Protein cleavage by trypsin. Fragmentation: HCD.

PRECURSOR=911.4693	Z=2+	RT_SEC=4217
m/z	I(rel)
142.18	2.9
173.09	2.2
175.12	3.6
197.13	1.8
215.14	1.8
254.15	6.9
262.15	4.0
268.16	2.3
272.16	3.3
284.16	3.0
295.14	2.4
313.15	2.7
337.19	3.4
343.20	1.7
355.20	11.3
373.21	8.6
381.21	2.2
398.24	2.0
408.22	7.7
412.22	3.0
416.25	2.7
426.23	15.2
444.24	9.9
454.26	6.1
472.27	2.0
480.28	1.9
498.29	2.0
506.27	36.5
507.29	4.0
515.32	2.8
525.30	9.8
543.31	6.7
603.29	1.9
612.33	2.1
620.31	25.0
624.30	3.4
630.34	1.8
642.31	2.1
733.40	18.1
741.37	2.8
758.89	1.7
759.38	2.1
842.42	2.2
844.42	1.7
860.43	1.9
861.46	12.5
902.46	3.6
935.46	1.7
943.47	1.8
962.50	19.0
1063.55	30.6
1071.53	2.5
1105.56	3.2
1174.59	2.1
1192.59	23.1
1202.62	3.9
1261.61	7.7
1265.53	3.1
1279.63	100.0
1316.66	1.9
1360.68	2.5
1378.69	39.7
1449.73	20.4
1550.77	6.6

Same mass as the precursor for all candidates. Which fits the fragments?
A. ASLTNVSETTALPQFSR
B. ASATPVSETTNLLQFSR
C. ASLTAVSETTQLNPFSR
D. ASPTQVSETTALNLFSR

The answer is C. Matches (b and y ions) = 6 for A, 3 for B, 22 for C and 3 for D.

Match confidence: confident, 99%
What each peak is: {"y1": 175.12, "y2": 262.15, "y4": 506.27, "y5": 620.31, "y6": 733.40, "y7": 861.46, "y8": 962.50, "y9": 1063.55, "y10": 1192.59, "y11": 1279.63, "y12": 1378.69, "y13": 1449.73, "y14": 1550.77, "b3": 272.16, "b4": 373.21, "b5": 444.24, "b6": 543.31, "b7": 630.34, "b8": 759.38, "b9": 860.43, "b12": 1202.62, "b13": 1316.66, "y5-NH3": 603.29, "y10-H2O": 1174.59, "y11-H2O": 1261.61, "y12-H2O": 1360.68, "b3-H2O": 254.15, "b4-H2O": 355.20, "b5-H2O": 426.23, "b6-H2O": 525.30, "b7-H2O": 612.33, "b8-H2O": 741.37, "b9-H2O": 842.42, "b10-H2O": 943.47, "b11-H2O": 1071.53, "a5": 416.25, "a6": 515.32, "precursor-H2O(2+)": 902.46, "int(TA)": 173.09, "int(LT-H2O)": 197.13, "int(LT)": 215.14, "int(TQL)": 343.20}